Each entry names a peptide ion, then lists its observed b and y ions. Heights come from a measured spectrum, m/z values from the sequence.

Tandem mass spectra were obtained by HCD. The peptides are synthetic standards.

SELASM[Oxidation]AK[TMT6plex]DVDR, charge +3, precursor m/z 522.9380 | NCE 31
<peaks>
mz=619.324 | h=100 | ion=y9++
mz=675.866 | h=96 | ion=y10++
mz=583.805 | h=72 | ion=y8++
mz=217.082 | h=69 | ion=b2+
mz=175.119 | h=21 | ion=y1+
mz=330.166 | h=20 | ion=b3+
mz=466.772 | h=17 | ion=y6++
mz=540.289 | h=15 | ion=y7++
mz=389.214 | h=10 | ion=y3+
mz=431.253 | h=9 | ion=y5++
mz=504.241 | h=6 | ion=y4+
mz=290.146 | h=4 | ion=y2+
mz=401.203 | h=4 | ion=b4+
mz=740.387 | h=4 | ion=y11++
</peaks>

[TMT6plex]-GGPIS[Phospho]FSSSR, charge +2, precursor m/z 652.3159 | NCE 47
<peaks>
mz=344.213 | h=100 | ion=b2+
mz=175.119 | h=79 | ion=y1+
mz=287.192 | h=30 | ion=b1+
mz=554.350 | h=26 | ion=b4+
mz=262.151 | h=15 | ion=y2+
mz=349.183 | h=13 | ion=y3+
mz=441.266 | h=12 | ion=b3+
mz=436.215 | h=9 | ion=y4+
mz=583.283 | h=8 | ion=y5+
</peaks>

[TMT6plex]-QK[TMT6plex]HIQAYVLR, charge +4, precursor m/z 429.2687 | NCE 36
<peaks>
mz=426.776 | h=100 | ion=b3++
mz=175.119 | h=82 | ion=y1+
mz=358.247 | h=46 | ion=b2++
mz=621.372 | h=32 | ion=y5+
mz=550.335 | h=21 | ion=y4+
mz=365.234 | h=20 | ion=b5+++
mz=483.318 | h=19 | ion=b4++
mz=749.430 | h=16 | ion=y6+
mz=387.271 | h=14 | ion=y3+
mz=288.203 | h=13 | ion=y2+
mz=284.853 | h=8 | ion=b3+++
mz=547.348 | h=6 | ion=b5++
mz=582.866 | h=5 | ion=b6++
mz=388.913 | h=3 | ion=b6+++
mz=862.515 | h=3 | ion=y7+
mz=476.291 | h=2 | ion=b8+++
mz=322.548 | h=1 | ion=b4+++
</peaks>

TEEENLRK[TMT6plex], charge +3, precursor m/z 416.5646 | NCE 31
<peaks>
mz=509.298 | h=100 | ion=y6++
mz=573.819 | h=55 | ion=y7++
mz=444.777 | h=22 | ion=y5++
mz=380.256 | h=10 | ion=y4++
mz=231.098 | h=9 | ion=b2+
mz=376.276 | h=8 | ion=y1+
mz=266.692 | h=2 | ion=y2++
mz=323.234 | h=2 | ion=y3++
</peaks>

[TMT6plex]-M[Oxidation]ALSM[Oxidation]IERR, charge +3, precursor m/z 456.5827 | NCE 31
<peaks>
mz=166.114 | h=100 | ion=y2++
mz=175.119 | h=26 | ion=y1+
mz=448.243 | h=16 | ion=b2+
mz=496.271 | h=11 | ion=y8++
mz=287.177 | h=5 | ion=y4++
mz=377.206 | h=5 | ion=b1+
mz=460.263 | h=5 | ion=y3+
mz=561.327 | h=5 | ion=b3+
</peaks>

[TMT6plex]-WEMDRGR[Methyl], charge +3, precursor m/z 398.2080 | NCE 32
<peaks>
mz=201.632 | h=100 | ion=y3++
mz=545.292 | h=81 | ion=b2+
mz=324.666 | h=64 | ion=y5++
mz=416.250 | h=33 | ion=b1+
mz=246.156 | h=22 | ion=y2+
mz=791.360 | h=21 | ion=b4+
mz=389.187 | h=19 | ion=y6++
mz=189.135 | h=14 | ion=y1+
mz=259.146 | h=11 | ion=y4++
mz=402.257 | h=11 | ion=y3+
mz=676.333 | h=10 | ion=b3+
mz=474.234 | h=5 | ion=b5++
mz=648.325 | h=4 | ion=y5+
mz=777.367 | h=3 | ion=y6+
</peaks>

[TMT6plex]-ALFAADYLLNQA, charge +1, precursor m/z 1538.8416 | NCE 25
<peaks>
mz=1094.608 | h=100 | ion=b8+
mz=1207.692 | h=84 | ion=b9+
mz=818.461 | h=83 | ion=b6+
mz=981.524 | h=68 | ion=b7+
mz=1321.735 | h=44 | ion=b10+
mz=1449.794 | h=41 | ion=b11+
mz=703.434 | h=31 | ion=b5+
mz=632.397 | h=25 | ion=b4+
mz=561.360 | h=17 | ion=b3+
mz=414.291 | h=13 | ion=b2+
mz=301.207 | h=5 | ion=b1+
mz=1238.642 | h=2 | ion=y11+
mz=445.241 | h=1 | ion=y4+
mz=558.325 | h=1 | ion=y5+
</peaks>

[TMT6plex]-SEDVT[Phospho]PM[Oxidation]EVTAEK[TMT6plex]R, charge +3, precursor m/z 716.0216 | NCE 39
<peaks>
mz=561.272 | h=100 | ion=b3+
mz=266.692 | h=41 | ion=y2++
mz=466.790 | h=36 | ion=y6++
mz=653.355 | h=33 | ion=y9++
mz=175.119 | h=29 | ion=y1+
mz=660.340 | h=22 | ion=b4+
mz=446.245 | h=18 | ion=b2+
mz=833.504 | h=14 | ion=y5+
mz=366.732 | h=13 | ion=y4++
mz=532.377 | h=12 | ion=y2+
mz=317.202 | h=11 | ion=b1+
mz=531.311 | h=10 | ion=y7++
mz=417.256 | h=7 | ion=y5++
mz=732.457 | h=7 | ion=y4+
mz=932.573 | h=7 | ion=y6+
mz=1061.615 | h=6 | ion=y7+
mz=331.213 | h=3 | ion=y3++
</peaks>

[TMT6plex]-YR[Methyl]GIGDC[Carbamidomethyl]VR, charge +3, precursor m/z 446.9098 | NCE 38
<peaks>
mz=453.256 | h=100 | ion=b6++
mz=175.119 | h=49 | ion=y1+
mz=606.266 | h=45 | ion=y5+
mz=434.218 | h=44 | ion=y3+
mz=533.271 | h=19 | ion=b7++
mz=776.372 | h=16 | ion=y7+
mz=393.234 | h=13 | ion=b1+
mz=274.187 | h=7 | ion=y2+
mz=282.179 | h=7 | ion=b2++
mz=395.742 | h=6 | ion=b5++
mz=549.245 | h=5 | ion=y4+
mz=582.805 | h=5 | ion=b8++
mz=310.690 | h=4 | ion=b3++
mz=719.350 | h=4 | ion=y6+
mz=905.504 | h=3 | ion=b6+
mz=367.232 | h=1 | ion=b4++
</peaks>